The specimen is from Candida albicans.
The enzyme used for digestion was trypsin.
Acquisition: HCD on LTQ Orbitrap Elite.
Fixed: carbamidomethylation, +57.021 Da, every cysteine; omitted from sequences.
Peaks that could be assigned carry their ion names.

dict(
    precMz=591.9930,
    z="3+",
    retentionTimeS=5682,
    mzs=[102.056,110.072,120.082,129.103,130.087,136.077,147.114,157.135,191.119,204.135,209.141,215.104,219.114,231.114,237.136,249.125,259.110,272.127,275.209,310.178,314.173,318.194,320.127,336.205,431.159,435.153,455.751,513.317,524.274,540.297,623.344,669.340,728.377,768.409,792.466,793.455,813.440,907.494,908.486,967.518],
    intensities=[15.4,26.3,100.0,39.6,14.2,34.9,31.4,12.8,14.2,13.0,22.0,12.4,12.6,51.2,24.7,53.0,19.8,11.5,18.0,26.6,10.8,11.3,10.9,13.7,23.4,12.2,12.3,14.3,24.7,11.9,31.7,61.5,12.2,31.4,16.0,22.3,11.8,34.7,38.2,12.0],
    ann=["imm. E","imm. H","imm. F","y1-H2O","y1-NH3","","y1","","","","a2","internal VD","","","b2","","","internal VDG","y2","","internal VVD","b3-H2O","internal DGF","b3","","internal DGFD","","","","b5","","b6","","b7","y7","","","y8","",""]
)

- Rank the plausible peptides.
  {"HVVFGEVVDGFDVVKK": 0.99}

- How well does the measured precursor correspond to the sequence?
  The calculated m/z comes out at 591.9893, for an error of +6.2 ppm.

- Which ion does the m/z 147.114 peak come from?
  The annotation at m/z 147.114 is y1, which stands for the last residue (K), charge 1+.